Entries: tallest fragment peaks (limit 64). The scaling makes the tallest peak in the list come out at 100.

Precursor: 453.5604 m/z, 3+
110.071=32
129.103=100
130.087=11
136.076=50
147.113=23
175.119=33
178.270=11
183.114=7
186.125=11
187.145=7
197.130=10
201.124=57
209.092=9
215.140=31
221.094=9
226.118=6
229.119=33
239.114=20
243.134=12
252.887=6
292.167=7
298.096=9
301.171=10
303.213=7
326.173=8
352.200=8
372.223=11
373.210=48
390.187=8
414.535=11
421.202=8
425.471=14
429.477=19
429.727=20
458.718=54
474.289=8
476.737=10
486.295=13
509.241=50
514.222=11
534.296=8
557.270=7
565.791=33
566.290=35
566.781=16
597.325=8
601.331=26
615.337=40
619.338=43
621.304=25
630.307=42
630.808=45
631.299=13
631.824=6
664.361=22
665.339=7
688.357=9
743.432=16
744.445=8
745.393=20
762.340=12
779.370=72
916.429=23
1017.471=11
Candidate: VEITHC[+57.0215]GQMKR (prob. 99%)
Formula: C55H95N19O17S2
Calculated mass: 1357.6595 Da
From protein: Protein argonaute-2 (AGO2, Q9UKV8)
Position in protein: 267-277
Organism: Homo sapiens
Observed mass: 1357.659 Da
Fragment ions:
| m/z | ion |
|---|---|
| 175.119 | y1 |
| 303.213 | y2 |
| 619.338 | y5 |
| 779.370 | y6 |
| 390.187 | y6²⁺ |
| 916.429 | y7 |
| 458.718 | y7²⁺ |
| 1017.471 | y8 |
| 509.241 | y8²⁺ |
| 565.791 | y9²⁺ |
| 630.307 | y10²⁺ |
| 229.119 | b2 |
| 762.340 | y6-NH3 |
| 557.270 | y9-NH3²⁺ |
| 621.304 | y10-H2O²⁺ |
| 201.124 | a2 |
| 352.200 | ITH internal |
| 110.071 | Imm-H |
| 566.290 | y9²⁺+i |
| 630.808 | y10²⁺+i |
Probably mixed in: YKELPEK/2 at m/z 453.75, with y1 147.113, b2 292.167, y3 373.210, y4 486.295, b4 534.296, y5 615.337, y6 743.432

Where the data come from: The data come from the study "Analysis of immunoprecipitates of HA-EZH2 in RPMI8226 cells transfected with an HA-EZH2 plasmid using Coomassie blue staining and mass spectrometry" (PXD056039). The sample derives from Homo sapiens. The sample was digested using trypsin. Fragment spectra were generated by HCD and measured on LTQ Orbitrap.